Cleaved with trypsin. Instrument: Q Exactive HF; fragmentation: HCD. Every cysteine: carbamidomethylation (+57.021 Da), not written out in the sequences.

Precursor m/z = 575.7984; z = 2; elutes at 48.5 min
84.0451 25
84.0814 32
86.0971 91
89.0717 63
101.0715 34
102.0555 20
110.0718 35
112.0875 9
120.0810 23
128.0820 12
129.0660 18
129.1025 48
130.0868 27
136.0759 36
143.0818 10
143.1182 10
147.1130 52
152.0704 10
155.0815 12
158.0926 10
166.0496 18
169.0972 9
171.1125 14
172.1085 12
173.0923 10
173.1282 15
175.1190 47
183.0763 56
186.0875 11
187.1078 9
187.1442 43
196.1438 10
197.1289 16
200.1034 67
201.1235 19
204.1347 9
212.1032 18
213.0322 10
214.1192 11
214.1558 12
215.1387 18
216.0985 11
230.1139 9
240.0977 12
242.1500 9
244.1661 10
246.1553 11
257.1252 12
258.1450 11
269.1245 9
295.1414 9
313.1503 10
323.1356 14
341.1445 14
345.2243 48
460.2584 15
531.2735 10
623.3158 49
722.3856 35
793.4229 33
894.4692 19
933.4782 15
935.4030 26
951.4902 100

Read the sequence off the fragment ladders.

With m/z 575.7984 and charge 2+, the precursor has a neutral mass of 1149.582 Da.

For the y series, read from the C-terminus and start from water plus a proton (19.018):
y1 175.1190: +156.1012 = R
y2 246.1553: +71.0363 = A
y3 345.2243: +99.0690 = V
y5 623.3158: +278.0915 = tentatively D + Y, or F + M, or M + M(+15.99), order unknown
y6 722.3856: +99.0698 = V
y7 793.4229: +71.0373 = A
y8 894.4692: +101.0463 = T
y9 951.4902: +57.0210 = G
From the final y ion to the full peptide (MH+): 199.10 = tentatively A + Q, order unknown

b series from the N-terminal end, starting value H+ (1.007):
b2 200.1034: +199.0961 = tentatively A + Q, order unknown
b3 257.1252: +57.0218 = G

Putting the steps together: {199.0961}GTAV{278.0915}VAR. This is not a full sequence.

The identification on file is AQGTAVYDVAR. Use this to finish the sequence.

199.0961 = AQ (calculated 199.096)
278.0915 = YD (calculated 278.090)
Calculated mass 1149.578 Da; observed 1149.582 Da.

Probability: 0.99
Ions assigned:
84.0451 → Q-NH3 immonium
101.0715 → Q immonium
112.0875 → R-NH3 immonium
136.0759 → Y immonium
158.0926 → y1-NH3
172.1085 → a2
175.1190 → y1
183.0763 → b2-NH3
200.1034 → b2
212.1032 → int(GTA-H2O)
230.1139 → int(GTA)
240.0977 → b3-NH3
246.1553 → y2
257.1252 → b3
341.1445 → b4-NH3
345.2243 → y3
531.2735 → y10-H2O 2+
623.3158 → y5
722.3856 → y6
793.4229 → y7
894.4692 → y8
933.4782 → y9-H2O
951.4902 → y9